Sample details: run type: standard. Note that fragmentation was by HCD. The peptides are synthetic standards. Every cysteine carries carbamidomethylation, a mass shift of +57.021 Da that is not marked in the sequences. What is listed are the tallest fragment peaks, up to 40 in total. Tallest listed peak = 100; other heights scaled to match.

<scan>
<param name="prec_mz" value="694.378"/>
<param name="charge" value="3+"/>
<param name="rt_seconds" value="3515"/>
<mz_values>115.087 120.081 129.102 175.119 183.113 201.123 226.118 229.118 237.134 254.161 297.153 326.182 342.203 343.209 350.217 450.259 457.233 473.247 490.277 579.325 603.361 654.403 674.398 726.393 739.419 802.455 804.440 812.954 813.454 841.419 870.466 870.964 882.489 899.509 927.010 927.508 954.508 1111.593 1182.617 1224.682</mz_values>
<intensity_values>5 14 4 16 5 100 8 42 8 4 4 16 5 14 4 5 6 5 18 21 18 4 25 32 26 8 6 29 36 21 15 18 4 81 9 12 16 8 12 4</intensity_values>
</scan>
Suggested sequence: DLLDFPRLPDPQALFPAR
Conf.: 0.99
Modified residues: none
Monoisotopic mass: 2080.1106 Da
Bond coverage: 13 of 17
Peak annotations:
y1: 175.119
y3: 343.209
y4: 490.277
y5: 603.361
y6: 674.398
y7: 802.455
y8: 899.509
y8(2+): 450.259
y10: 1111.593
y11: 1224.682
y13(2+): 739.419
y14(2+): 812.954
y15(2+): 870.466
y16(2+): 927.010
b2: 229.118
b3: 342.203
b4: 457.233
b10: 1182.617
y3-17: 326.182
y4-17: 473.247
y8-17: 882.489
y14-17(2+): 804.440
a2: 201.123
int. PQ: 226.118
int. PR: 254.161
int. PQA: 297.153
int. PRLPD: 579.325
imm F: 120.081
y14(2+)+i: 813.454
y15(2+)+i: 870.964
y16(2+)+i: 927.508